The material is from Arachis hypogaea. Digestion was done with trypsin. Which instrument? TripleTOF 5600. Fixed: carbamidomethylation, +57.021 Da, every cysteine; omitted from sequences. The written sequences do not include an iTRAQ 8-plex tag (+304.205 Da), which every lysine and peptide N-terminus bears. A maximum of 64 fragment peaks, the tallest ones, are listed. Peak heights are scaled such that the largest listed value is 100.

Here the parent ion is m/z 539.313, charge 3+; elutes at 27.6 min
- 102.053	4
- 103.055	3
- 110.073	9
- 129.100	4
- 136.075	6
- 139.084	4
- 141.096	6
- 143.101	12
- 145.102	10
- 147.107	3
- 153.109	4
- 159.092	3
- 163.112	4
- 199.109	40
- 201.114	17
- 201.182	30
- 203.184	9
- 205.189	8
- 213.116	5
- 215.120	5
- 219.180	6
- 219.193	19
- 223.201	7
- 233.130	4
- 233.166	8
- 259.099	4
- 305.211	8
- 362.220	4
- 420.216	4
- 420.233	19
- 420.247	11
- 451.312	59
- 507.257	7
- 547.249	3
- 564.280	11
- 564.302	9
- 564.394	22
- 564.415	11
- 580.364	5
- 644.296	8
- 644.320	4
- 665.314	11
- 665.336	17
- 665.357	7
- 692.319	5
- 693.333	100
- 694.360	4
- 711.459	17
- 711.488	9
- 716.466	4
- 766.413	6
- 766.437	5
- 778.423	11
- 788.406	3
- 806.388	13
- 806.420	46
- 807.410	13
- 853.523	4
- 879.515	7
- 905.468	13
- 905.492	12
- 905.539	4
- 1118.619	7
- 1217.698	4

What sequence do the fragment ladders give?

In neutral form, the 3+ precursor at m/z 539.313 has a mass of 1614.917 Da.

y ladder, read from the C-terminal end, beginning with water plus a proton (19.018):
y1 451.312: +432.294 = K(+304.21)
y2 564.394: +113.082 = L/I
y3 711.459: +147.065 = F
Interval from the last y ion to the full peptide (MH+): 904.47 = residues not identified by this step

Reading the b ions from the N-terminus, with a proton (1.007) as the start:
b1 420.233: +419.226 = D with the terminal +304.21
b2 507.257: +87.024 = S
b ion 693.333: +186.076 = perhaps W, or A + D, or E + G (order unknown)
b ion 806.420: +113.087 = L/I
b ion 905.492: +99.072 = V
MH+ - H2O - last b ion: 692.42 = residues not identified by this step

Reading, N- to C-terminus: DS{186.076}LVFLK (unresolved stretches are given as masses). Mass does not tell L from I, so L stands for either.

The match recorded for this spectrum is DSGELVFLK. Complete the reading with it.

- GE: calculated 186.064, observed 186.076
Whole peptide: calculated 1614.944 Da, measured 1614.917.

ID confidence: firm, 99%
Annotated peaks: b4 693.333, y1 451.312, b5 806.420, y2 564.394, b1 420.233, y3 711.459, a4 665.336, b5+i 807.410, b6 905.492, a5 778.423, b3 564.302, whole tag 305.211, b2 507.257, immonium E 102.053, b5-18 788.406